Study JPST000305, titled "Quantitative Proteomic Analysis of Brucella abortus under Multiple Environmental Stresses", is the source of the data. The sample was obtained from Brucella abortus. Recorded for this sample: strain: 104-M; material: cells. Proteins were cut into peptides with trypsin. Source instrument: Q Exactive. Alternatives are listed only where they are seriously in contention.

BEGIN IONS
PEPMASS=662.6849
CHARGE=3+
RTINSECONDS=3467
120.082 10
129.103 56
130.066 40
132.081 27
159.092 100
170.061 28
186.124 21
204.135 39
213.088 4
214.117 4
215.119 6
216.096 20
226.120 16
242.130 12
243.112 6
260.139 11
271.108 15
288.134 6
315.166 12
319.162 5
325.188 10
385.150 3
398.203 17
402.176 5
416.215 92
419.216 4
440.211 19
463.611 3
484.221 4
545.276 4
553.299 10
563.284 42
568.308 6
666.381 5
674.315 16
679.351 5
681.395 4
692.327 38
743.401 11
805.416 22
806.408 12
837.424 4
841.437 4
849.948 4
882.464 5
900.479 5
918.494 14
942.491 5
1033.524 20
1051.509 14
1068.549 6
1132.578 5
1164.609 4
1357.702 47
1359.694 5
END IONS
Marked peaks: {"204.14": "y2", "319.16": "y3", "416.22": "y4", "563.28": "y5", "692.33": "y6", "805.42": "y7", "918.49": "y8", "1033.52": "y9", "1132.58": "y10", "1357.70": "y12", "679.35": "y12++", "743.40": "y13++", "849.95": "y15++", "900.48": "y16++", "288.13": "b2", "402.18": "b3", "1068.55": "b9", "129.10": "y1-H2O", "186.12": "y2-H2O", "398.20": "y4-H2O", "545.28": "y5-H2O", "674.32": "y6-H2O", "841.44": "y15-NH3++", "385.15": "b3-NH3", "484.22": "b4-NH3", "837.42": "b7-NH3", "419.22": "b7-NH3++", "1051.51": "b9-NH3", "1164.61": "b10-NH3", "260.14": "a2", "213.09": "internal PD", "214.12": "internal NV", "216.10": "internal TN", "226.12": "internal PQ", "315.17": "internal TNV", "325.19": "internal PQV", "440.21": "internal PQVD", "553.30": "internal PQVDL", "666.38": "internal PQVDLI", "120.08": "imm(F)", "159.09": "imm(W)"}
ID: WTNVKPQVDLIEFPDGK, probability 99%
Formula: C92H140N22O27
Calculated monoisotopic mass: 1985.0258 Da
Mass error: +3.5 ppm
Explained intensity: 81%
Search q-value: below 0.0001
Protein: Adenosylhomocysteinase (ahcY, Q57AG3)
Residues the ladder does not order: P6-Q7, G16-K17